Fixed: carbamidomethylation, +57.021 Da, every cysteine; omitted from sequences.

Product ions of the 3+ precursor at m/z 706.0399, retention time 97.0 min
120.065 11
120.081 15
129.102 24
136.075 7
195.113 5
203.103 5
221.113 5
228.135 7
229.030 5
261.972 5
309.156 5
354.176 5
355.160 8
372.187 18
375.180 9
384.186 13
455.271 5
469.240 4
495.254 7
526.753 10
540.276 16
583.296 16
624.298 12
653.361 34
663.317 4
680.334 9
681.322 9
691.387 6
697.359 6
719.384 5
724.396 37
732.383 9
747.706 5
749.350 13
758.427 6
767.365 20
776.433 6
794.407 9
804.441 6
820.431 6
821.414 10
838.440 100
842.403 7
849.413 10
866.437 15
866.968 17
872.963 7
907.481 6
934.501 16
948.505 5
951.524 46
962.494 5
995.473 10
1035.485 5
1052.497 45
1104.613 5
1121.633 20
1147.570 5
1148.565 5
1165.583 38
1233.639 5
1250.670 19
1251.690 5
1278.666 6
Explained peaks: y1 +T (120.07) | y2 +T (221.11) | y4 +RY (540.28) | y5 +L (653.36) | y6 +A (724.40) | y7 +N (838.44) | y8 +L (951.52) | y10 +GL (1121.63) | y11 +E (1250.67) | y16(2+) (872.96) | b3 +KDQ (372.19) | b4 +P (469.24) | b6 +PN (680.33) | b7 +S (767.37) | b7(2+) (384.19) | b8 +V (866.44) | b9 +E (995.47) | b10 +G (1052.50) | b10(2+) (526.75) | b11 +L (1165.58) | b11(2+) (583.30) | b12 +L (1278.67) | b14(2+) +NA (732.38) | b16(2+) +LR (866.97) | b17(2+) +Y (948.51) | y2-H2O (203.10) | y7-H2O (820.43) | y7-NH3 (821.41) | y8-NH3 (934.50) | y11-NH3 (1233.64) | b3-H2O (354.18) | b3-NH3 (355.16) | b7-H2O (749.35) | b7-H2O(2+) (375.18) | b8-NH3 (849.41) | b11-H2O (1147.57) | b11-NH3 (1148.57) | internal PP (195.11) | internal LN (228.14) | internal PPN (309.16) | internal NALR (455.27) | internal PPNSV (495.25) | internal PPNSVE (624.30) | imm Y (136.08)
Peptide call: KDQPPNSVEGLLNALRYTT
Match probability: 99%
Close rivals: none close
Modifications: none | Chemical formula: C92H150N26O31 | Precursor mass error: +0.9 ppm | Share of listed intensity explained: 82% | Backbone bonds with an ion: 15 of 18 | Source protein: CYFIP-related Rac1 interactor B (CYRIB, Q9NUQ9) | Precursor neutral mass: 2115.098 Da

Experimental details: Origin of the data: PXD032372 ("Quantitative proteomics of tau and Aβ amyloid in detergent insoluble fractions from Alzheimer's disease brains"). Sample: Homo sapiens. Conditions of this sample: material: frontal cortex; clinical group: Alzheimer's disease. The proteins underwent Lys-N digestion. Fragment spectra were generated by HCD and measured on Orbitrap Eclipse.